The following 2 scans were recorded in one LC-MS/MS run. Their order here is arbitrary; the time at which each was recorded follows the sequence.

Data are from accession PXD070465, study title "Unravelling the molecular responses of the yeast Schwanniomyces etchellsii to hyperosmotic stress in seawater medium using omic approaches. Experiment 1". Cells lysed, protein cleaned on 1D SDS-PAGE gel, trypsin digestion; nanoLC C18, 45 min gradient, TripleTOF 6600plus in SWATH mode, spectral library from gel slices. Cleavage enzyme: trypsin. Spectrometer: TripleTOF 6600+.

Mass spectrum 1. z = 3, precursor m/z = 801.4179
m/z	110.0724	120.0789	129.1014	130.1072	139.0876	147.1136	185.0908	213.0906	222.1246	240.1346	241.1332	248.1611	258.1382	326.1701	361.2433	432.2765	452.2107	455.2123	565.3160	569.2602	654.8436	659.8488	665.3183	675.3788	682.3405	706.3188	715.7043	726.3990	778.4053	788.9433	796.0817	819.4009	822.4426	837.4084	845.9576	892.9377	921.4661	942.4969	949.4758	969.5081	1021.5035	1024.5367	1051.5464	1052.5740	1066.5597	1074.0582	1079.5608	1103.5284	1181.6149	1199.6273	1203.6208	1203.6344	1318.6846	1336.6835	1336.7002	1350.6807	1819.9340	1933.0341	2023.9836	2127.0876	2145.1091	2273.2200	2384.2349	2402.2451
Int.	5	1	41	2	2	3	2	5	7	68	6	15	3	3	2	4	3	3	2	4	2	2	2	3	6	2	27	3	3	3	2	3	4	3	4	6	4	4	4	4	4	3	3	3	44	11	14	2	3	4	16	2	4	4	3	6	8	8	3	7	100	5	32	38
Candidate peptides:
- EKPDLENLLFHPFFNEAITK | 0.99
What each peak is:
110.0724	Imm-H
120.0789	Imm-F
129.1014	y1-18
147.1136	y1
240.1346	b2-18
248.1611	y2
326.1701	internal-PDL
361.2433	y3
432.2765	y4
452.2107	b4-18
455.2123	internal-PDLE
569.2602	internal-PDLEN
659.8488	b11-18^2+
675.3788	y6
682.3405	internal-PDLENL
706.3188	internal-PFFNEA
715.7043	y18^3+
788.9433	y13^2+
822.4426	y7
845.9576	y14^2+
921.4661	b15^2+
969.5081	y8
1021.5035	b17^2+
1024.5367	y17^2+
1052.5740	b9
1066.5597	y9
1181.6149	b10-18
1199.6273	b10
1203.6208	y10
1318.6846	b11-18
1336.6835	b11
1350.6807	y11
1819.9340	y15
1933.0341	y16
2023.9836	b17-18
2127.0876	y18-18
2145.1091	y18
2273.2200	y19
2402.2451	prec
Recorded at 35.1 min

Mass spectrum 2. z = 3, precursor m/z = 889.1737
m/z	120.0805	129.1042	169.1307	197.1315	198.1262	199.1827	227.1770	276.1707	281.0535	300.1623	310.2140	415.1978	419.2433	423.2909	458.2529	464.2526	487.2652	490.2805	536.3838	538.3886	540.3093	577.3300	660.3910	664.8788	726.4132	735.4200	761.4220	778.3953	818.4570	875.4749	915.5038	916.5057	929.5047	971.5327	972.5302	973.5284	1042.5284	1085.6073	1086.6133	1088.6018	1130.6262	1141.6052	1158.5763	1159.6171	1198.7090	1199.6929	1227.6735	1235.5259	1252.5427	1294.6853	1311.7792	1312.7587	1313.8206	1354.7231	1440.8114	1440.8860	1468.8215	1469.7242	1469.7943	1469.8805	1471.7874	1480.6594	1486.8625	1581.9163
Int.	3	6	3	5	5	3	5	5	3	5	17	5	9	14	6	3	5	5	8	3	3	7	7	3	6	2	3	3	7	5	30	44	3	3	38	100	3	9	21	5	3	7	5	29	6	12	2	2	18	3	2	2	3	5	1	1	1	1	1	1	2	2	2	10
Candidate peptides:
- STFKLPNSPSVPVILIGPGTGIAPFR | 0.99
What each peak is:
120.0805	Imm-F
310.2140	internal-PVI
419.2433	y3
458.2529	y9^2+
464.2526	b4
490.2805	y4
536.3838	internal-PVILI
577.3300	b5
660.3910	y6
761.4220	y7
818.4570	y8
875.4749	b8
915.5038	y9
972.5302	b9
1042.5284	b10-17
1085.6073	y11
1088.6018	b22^2+
1141.6052	b11-17
1198.7090	y12
1311.7792	y13
1354.7231	b13
Recorded at 35.1 min